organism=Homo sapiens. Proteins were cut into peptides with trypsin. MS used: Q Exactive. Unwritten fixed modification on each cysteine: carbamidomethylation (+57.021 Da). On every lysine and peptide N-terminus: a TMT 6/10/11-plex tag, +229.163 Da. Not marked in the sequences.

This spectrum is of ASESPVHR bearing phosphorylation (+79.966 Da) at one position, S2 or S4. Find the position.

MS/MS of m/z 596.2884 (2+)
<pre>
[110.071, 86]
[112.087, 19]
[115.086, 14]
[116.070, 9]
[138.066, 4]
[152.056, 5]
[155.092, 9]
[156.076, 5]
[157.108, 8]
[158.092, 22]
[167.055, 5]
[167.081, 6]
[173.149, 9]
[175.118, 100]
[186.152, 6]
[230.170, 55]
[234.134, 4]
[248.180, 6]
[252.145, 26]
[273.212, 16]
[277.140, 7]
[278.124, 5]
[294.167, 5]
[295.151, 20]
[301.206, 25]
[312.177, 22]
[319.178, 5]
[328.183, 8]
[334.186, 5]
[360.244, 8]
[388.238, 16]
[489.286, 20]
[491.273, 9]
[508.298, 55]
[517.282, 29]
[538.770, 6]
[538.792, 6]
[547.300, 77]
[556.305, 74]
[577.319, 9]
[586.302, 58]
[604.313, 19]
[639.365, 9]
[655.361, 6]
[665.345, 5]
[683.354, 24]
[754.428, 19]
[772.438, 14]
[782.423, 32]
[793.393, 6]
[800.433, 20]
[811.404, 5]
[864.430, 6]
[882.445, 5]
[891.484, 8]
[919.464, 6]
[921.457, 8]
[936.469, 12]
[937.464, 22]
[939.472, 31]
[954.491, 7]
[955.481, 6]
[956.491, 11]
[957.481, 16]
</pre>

S4 is the modified position, so the peptide reads ASES(ph)PVHR. What is seen for b2 at 388.238 and b3 at 517.282 fits S4 and does not fit S2.

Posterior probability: 0.99
Annotated peaks: imm(H) at 110.071, imm(R-NH3) at 112.087, y1-H2O at 157.108, y1-NH3 at 158.092, y1 at 175.118, tag ion at 230.170, a1 at 273.212, y2-H2O at 294.167, y2-NH3 at 295.151, b1 at 301.206, y2 at 312.177, internal-PVH at 334.186, a2 at 360.244, b2 at 388.238, a3 at 489.286, y4-NH3 at 491.273, y4 at 508.298, b3 at 517.282, precursor-H3PO4^2+ at 547.300, y5-H3PO4 at 577.319, b4-H3PO4 at 586.302, b5-H3PO4 at 683.354, b6-H3PO4 at 782.423, y7-H3PO4 at 793.393